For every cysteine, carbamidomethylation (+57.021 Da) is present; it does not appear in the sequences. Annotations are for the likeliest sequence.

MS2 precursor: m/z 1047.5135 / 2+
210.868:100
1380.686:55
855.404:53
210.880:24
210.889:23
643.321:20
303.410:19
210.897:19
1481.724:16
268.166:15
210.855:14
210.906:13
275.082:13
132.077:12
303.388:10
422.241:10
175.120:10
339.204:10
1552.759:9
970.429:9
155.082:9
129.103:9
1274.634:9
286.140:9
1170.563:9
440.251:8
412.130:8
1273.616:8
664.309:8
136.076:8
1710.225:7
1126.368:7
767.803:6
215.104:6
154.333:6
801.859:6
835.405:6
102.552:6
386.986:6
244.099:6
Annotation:
mz,ion
1380.686,y12
855.404,y7
643.321,y5
1481.724,y13
268.166,int. PGL
275.082,b2
175.120,y1
339.204,int. PGLA
1552.759,y14
970.429,y8
440.251,int. PGLAT
412.130,b4-NH3
136.076,immonium Y
Assignment: NCPGLATPLTVDPDGTYFR
Match probability: 90%
Mods: only the fixed ones | Molecular formula: C92H140N24O30S | Bond coverage: 8 of 18 | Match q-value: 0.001 | Precursor neutral mass: 2093.012 Da | Order not fixed by the main ion series: N1-C2, P3-L5, P8-V11, P13-D14, G15-F18

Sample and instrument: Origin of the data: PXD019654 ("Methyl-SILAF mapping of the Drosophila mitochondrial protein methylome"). This sample is of Drosophila melanogaster origin. The proteins had been digested by trypsin. Peptides were fragmented with HCD.